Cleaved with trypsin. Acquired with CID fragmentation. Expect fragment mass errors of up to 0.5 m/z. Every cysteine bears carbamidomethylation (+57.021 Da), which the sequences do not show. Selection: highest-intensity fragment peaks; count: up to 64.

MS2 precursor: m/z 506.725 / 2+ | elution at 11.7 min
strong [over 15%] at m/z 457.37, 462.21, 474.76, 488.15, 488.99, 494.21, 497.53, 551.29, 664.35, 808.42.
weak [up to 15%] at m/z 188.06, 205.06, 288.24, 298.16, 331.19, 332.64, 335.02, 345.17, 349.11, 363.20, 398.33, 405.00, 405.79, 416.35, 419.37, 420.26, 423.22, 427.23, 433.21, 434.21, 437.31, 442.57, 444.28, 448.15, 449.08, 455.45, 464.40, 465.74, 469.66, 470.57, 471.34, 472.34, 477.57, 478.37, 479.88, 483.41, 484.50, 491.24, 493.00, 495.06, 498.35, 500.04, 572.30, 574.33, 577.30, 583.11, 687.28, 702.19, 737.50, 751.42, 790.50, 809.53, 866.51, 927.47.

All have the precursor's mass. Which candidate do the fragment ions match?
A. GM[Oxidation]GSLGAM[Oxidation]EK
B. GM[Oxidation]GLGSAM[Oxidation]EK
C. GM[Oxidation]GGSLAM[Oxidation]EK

The peptide is GM[Oxidation]GSLGAM[Oxidation]EK (A). Matched b and y ions per candidate: 14 for A, 9 for B and 10 for C.

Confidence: high
Ions assigned: 423.22: y3, 494.21: y4, 551.29: y5, 664.35: y6, 751.42: y7, 808.42: y8, 478.37: y9++, 205.06: b2, 349.11: b4, 462.21: b5, 331.19: b4-H2O, 444.28: b5-H2O, 572.30: b7-H2O, 491.24: a6, 497.53: prec-H2O++, 495.06: y4 iso1, 809.53: y8 iso1